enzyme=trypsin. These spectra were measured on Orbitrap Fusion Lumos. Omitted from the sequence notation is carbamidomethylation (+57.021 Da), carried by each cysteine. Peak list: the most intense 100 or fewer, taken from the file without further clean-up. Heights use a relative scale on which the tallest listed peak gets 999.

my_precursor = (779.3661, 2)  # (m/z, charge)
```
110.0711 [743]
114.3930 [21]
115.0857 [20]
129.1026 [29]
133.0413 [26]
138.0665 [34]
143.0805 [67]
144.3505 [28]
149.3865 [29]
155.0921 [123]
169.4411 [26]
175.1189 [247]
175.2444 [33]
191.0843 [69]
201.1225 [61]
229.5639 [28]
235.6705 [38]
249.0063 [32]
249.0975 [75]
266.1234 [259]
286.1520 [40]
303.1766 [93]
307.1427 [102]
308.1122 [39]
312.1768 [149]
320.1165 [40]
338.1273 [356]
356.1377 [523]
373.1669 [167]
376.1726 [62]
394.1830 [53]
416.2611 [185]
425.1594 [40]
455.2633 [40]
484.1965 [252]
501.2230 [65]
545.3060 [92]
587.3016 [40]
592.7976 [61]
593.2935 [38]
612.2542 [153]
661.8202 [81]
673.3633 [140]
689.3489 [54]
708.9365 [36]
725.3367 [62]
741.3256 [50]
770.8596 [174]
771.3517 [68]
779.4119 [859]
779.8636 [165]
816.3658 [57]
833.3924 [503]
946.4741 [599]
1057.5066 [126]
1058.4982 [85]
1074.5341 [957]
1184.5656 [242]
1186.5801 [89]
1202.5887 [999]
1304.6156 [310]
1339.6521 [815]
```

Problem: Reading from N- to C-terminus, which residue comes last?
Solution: R (arginine).

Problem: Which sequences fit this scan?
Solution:
  SMHQQLCQELQR [0.99]

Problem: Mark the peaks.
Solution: immonium H (110.07); immonium C(cam) (133.04); y1 (175.12); a2 (191.08); int HQ (266.12); y2-NH3 (286.15); y2 (303.18); b3-H2O (338.13); b3 (356.14); int HQQ (394.18); y3 (416.26); b4 (484.20); y4 (545.31); y9-H2O^2 (592.80); b5 (612.25); y10-NH3^2 (661.82); y5 (673.36); b6 (725.34); parent-NH3^2 (770.86); y6-NH3 (816.37); y6 (833.39); y7 (946.47); y8-NH3 (1057.51); y8 (1074.53); y9 (1202.59); y10 (1339.65)

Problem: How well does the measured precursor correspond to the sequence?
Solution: The mass error is -0.7 ppm, as the calculated m/z is 779.3667.

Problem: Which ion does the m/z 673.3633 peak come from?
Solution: m/z 673.3633 is due to y5, that is, the last 5 residues (QELQR), charge 1+.